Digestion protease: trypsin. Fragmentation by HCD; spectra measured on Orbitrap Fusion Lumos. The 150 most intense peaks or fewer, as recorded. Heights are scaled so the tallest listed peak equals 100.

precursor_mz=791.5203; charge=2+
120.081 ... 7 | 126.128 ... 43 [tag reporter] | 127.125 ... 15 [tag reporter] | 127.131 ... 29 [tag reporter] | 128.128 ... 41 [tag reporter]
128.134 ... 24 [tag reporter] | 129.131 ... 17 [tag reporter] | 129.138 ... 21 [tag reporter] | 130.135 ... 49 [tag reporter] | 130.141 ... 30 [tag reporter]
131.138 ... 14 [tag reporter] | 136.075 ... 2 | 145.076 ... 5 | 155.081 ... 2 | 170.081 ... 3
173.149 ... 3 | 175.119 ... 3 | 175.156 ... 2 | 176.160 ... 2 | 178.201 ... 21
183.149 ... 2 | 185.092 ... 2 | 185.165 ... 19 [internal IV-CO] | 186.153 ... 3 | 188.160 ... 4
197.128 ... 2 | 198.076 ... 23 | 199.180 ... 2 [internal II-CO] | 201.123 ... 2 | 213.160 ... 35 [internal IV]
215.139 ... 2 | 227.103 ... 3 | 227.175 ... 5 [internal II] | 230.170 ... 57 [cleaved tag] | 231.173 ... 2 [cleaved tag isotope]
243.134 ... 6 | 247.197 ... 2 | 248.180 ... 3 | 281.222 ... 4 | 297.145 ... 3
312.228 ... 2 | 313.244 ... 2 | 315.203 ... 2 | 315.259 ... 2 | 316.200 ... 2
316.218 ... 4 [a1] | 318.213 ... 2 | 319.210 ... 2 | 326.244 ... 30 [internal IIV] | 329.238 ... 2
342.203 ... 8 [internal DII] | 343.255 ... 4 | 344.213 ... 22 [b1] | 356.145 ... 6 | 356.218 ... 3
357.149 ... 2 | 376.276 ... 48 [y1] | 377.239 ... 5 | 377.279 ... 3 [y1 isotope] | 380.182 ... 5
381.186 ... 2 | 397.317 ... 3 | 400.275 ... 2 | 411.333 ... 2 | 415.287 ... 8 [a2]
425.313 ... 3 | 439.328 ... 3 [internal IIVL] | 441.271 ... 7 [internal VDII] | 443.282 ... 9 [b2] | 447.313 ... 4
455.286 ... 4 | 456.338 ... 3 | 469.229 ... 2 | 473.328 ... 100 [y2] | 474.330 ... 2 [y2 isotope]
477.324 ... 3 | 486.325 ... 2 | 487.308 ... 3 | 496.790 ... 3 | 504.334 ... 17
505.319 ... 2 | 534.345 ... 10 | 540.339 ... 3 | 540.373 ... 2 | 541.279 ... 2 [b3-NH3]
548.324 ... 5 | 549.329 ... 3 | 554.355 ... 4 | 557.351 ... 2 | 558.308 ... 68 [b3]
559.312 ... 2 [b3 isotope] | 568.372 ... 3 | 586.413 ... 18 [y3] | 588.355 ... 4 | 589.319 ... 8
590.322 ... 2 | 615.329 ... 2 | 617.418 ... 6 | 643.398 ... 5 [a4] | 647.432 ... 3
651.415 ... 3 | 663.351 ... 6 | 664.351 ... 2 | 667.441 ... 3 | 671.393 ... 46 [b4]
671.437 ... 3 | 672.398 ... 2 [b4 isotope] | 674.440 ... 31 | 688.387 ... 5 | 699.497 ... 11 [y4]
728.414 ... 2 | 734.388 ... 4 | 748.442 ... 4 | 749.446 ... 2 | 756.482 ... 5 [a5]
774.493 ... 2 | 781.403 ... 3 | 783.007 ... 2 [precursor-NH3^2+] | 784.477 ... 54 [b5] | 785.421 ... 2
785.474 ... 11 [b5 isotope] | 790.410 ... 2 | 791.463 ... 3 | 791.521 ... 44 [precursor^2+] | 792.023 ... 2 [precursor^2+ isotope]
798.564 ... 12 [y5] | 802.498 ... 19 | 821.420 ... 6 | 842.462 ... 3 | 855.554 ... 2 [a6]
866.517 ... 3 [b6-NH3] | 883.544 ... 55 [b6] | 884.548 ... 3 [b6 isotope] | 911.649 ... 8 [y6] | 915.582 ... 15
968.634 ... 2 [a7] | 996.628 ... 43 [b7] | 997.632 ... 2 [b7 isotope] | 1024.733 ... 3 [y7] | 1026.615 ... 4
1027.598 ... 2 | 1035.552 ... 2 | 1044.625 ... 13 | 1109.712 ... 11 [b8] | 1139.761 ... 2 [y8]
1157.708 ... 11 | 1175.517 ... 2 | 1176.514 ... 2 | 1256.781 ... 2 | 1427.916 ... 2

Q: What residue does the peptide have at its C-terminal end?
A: The residue is lysine (K).

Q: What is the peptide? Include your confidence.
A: (tmt)-NVDIIVLLPK(tmt) (very high, 99%)

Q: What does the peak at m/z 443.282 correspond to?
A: At m/z 443.282 the ion is b2, which denotes the first 2 residues (NV), charge 1+.

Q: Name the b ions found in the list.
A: b1, b2, b3, b4, b5, b6, b7 and b8.